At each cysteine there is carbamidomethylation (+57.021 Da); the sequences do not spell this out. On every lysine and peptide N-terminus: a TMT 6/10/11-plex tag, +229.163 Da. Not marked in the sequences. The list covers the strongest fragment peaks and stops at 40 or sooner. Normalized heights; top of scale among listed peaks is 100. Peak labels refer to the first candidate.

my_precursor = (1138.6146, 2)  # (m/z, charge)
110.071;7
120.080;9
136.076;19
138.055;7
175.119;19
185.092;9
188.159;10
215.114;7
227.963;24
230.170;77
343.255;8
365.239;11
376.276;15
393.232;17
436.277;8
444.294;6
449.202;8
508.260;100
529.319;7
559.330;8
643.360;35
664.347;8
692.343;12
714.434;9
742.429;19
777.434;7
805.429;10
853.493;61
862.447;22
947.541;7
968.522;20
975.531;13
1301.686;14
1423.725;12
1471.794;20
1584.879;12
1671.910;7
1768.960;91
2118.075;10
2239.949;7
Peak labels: 175.12: y1 +R, 444.29: y4 +VLG, 853.49: y7 +FYV, 968.52: y8 +D, 1301.69: y11 +YGL, 1471.79: y13 +GI, 1584.88: y14 +I, 1671.91: y15 +S, 1768.96: y16 +P, 393.23: b1 +Y, 508.26: b2 +D, 692.34: b4 +PS, 805.43: b5 +I, 862.45: b6 +G, 975.53: b7 +I, 1423.73: b11, 215.11: y2-NH3, 365.24: a1, 664.35: a4, 777.43: a5, 947.54: a7, 185.09: int PS, 449.20: int YGLD, 120.08: immonium F, 136.08: immonium Y, 230.17: intact tag
Shortlist: {"YDPSIGIYGLDFYVVLGR": "confident, 99%"}
Calculated monoisotopic mass: 2275.2092 Da; Precursor mass error: +2.4 ppm; Matched intensity: 77%; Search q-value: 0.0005; From protein: Large ribosomal subunit protein uL5 (RpL11, P46222); Protein's organism: Drosophila melanogaster; Stretches of unproven order: Y8-L10, F12-V14, V15-G17

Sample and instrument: Sampled organism(s): Drosophila melanogaster. Experimental condition: material: embryos; time: 18-24 h after egg laying; extract: anti-HA immunoprecipitation; mixed conditions: BRWD3-HA IP and Oregon-R control IP, 3 replicates each. Digestion of the proteins employed trypsin. MS2 spectra: HCD, acquired on Orbitrap Fusion.